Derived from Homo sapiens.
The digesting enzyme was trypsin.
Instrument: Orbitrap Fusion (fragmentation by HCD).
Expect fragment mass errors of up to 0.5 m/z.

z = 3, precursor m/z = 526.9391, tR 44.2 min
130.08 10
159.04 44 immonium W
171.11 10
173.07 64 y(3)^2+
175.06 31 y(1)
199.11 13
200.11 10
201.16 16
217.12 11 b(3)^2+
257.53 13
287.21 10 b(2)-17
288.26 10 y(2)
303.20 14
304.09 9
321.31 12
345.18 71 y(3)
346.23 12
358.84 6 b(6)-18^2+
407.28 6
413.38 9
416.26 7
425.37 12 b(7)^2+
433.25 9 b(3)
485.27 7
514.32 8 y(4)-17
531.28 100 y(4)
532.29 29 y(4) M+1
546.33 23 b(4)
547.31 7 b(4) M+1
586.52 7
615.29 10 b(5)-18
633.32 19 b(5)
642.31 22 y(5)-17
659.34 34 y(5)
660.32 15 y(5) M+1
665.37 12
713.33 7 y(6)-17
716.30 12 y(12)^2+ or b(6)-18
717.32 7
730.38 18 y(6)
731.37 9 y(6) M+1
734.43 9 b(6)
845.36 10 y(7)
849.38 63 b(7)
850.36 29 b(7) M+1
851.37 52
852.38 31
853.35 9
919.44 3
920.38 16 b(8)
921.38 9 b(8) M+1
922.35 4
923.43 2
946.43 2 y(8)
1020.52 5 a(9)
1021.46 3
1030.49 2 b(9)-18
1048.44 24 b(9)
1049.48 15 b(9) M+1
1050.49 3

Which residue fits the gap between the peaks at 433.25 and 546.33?
The gap comes to 113.08. The residue that fits is leucine or isoleucine (L/I), residue mass 113.08.

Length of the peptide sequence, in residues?
Its length is 13 residues.

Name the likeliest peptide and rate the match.
* FRELSTDAQWGIR 0.99

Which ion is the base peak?
m/z 531.28 is assigned as y(4), that is, the last 4 residues (WGIR), charge 1+.

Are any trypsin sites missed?
The sequence shows 1: after R2.

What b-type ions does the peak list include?
b3, b4, b5, b6, b7, b8 and b9.

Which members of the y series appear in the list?
y1, y2, y3, y4, y5, y6, y7 and y8.